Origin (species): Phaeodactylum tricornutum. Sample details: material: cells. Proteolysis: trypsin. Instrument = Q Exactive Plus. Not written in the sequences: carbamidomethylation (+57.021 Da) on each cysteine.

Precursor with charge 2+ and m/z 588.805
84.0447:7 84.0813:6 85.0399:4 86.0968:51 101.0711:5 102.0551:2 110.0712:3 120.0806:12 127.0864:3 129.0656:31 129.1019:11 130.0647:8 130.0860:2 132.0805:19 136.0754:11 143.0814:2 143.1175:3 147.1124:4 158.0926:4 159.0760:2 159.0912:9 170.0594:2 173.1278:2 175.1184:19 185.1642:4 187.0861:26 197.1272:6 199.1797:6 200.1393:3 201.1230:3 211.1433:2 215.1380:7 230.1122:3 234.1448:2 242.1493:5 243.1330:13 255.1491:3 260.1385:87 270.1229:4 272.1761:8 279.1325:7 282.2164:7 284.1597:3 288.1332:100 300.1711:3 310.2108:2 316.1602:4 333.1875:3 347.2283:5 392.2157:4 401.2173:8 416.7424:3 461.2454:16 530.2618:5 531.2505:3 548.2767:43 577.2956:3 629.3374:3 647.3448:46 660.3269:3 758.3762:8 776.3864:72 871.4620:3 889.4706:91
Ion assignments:
175.12 → y1
333.19 → y3
461.25 → y5
548.28 → y6
647.34 → y7
776.39 → y8
889.47 → y9
288.13 → b2
401.22 → b3
530.26 → b4
158.09 → y1-NH3
316.16 → y3-NH3
531.25 → y6-NH3
758.38 → y8-H2O
871.46 → y9-H2O
270.12 → b2-H2O
260.14 → a2
101.07 → int GA-CO
129.07 → int GA
159.08 → int AS
215.14 → int IE-CO
230.11 → int ASA
243.13 → int IE
272.18 → int WI-CO
300.17 → int WI
84.04 → imm(E-H2O)
86.10 → imm(L/I)
102.06 → imm(E)
159.09 → imm(W)
Likeliest peptide: TWIEVSGASAR
Estimated confidence: 99%
Elemental formula: C51H81N15O17 | Calculated mass: 1175.5935 Da | Explained intensity: 77% | Backbone bonds with an ion: 7 of 10 | Taxon: Phaeodactylum tricornutum | Precursor neutral mass: 1175.595 Da